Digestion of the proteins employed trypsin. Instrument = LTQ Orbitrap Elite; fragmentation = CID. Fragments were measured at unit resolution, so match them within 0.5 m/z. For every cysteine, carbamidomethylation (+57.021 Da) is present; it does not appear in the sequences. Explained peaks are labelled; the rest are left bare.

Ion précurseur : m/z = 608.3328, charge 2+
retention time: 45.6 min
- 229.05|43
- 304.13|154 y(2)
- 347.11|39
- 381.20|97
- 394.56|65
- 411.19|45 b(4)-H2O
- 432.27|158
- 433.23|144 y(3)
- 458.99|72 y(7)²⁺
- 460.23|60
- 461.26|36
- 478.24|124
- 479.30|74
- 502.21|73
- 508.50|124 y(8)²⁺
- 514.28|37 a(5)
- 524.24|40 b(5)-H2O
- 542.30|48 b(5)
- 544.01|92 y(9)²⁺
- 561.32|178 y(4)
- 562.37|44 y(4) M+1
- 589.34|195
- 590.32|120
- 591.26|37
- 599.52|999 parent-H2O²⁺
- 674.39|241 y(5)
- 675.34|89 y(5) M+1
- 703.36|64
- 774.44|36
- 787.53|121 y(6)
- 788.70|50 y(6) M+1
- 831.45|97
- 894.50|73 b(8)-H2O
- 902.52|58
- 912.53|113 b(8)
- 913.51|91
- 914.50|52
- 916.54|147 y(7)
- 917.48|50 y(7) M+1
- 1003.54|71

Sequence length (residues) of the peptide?
Residues: 10.

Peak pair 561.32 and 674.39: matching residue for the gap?
Between the peaks lies a gap of 113.07, matching leucine or isoleucine (L/I), for which the residue mass is 113.08.

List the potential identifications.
{"EAVEILKEER": "99%"}

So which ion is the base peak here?
Peak at m/z 599.52, assigned parent-H2O²⁺: the whole peptide after loss of water.